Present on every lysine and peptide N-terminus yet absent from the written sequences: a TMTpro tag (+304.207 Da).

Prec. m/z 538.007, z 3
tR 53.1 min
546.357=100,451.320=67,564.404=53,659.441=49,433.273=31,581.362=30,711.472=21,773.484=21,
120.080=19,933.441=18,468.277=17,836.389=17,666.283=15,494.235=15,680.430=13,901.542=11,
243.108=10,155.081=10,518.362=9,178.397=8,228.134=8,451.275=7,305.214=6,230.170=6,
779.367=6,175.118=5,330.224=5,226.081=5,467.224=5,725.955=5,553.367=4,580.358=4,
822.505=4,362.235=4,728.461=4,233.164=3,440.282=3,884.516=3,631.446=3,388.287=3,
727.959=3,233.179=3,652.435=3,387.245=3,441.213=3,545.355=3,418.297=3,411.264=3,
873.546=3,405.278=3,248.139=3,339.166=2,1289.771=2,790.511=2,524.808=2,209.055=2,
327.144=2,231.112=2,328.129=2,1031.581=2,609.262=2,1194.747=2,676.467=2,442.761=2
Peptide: GALLNQFIK (prob. 0.99)
Explained intensity: 62%
Bond coverage: 8 of 8
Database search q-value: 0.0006
Taxon: Saccharomyces cerevisiae
Order taken from the database: none
Ions assigned:
546.357=100 b3+,451.320=67 y1+,564.404=53 y2+,659.441=49 b4+,433.273=31 b2+,581.362=30 n/a,711.472=21 y3+,773.484=21 b5+,
120.080=19 imm. F,933.441=18 n/a,468.277=17 n/a,836.389=17 n/a,666.283=15 n/a,494.235=15 n/a,680.430=13 n/a,901.542=11 b6+,
243.108=10 NQ internal,155.081=10 n/a,518.362=9 a3+,178.397=8 n/a,228.134=8 LN internal,451.275=7 n/a,305.214=6 tag ion,230.170=6 n/a,
779.367=6 n/a,175.118=5 n/a,330.224=5 n/a,226.081=5 n/a,467.224=5 n/a,725.955=5 n/a,553.367=4 n/a,580.358=4 n/a,
822.505=4 y4-NH3+,362.235=4 b1+,728.461=4 n/a,233.164=3 n/a,440.282=3 n/a,884.516=3 b6-NH3+,631.446=3 a4+,388.287=3 n/a,
727.959=3 n/a,233.179=3 n/a,652.435=3 n/a,387.245=3 n/a,441.213=3 n/a,545.355=3 n/a,418.297=3 n/a,411.264=3 n/a,
873.546=3 a6+,405.278=3 a2+,248.139=3 n/a,339.166=2 n/a,1289.771=2 n/a,790.511=2 n/a,524.808=2 n/a,209.055=2 n/a,
327.144=2 n/a,231.112=2 n/a,328.129=2 n/a,1031.581=2 b7-NH3+,609.262=2 n/a,1194.747=2 n/a,676.467=2 n/a,442.761=2 n/a

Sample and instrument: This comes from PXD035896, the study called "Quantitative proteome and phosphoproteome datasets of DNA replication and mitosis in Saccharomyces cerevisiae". Organism(s): Saccharomyces cerevisiae. The sample: strain: W303; material: cells; genotype: wild type; medium: YEPD (yeast extract, peptone, glucose); method: TMT isobaric labelling. The proteins had been digested by trypsin. For these spectra the fragmentation method was HCD.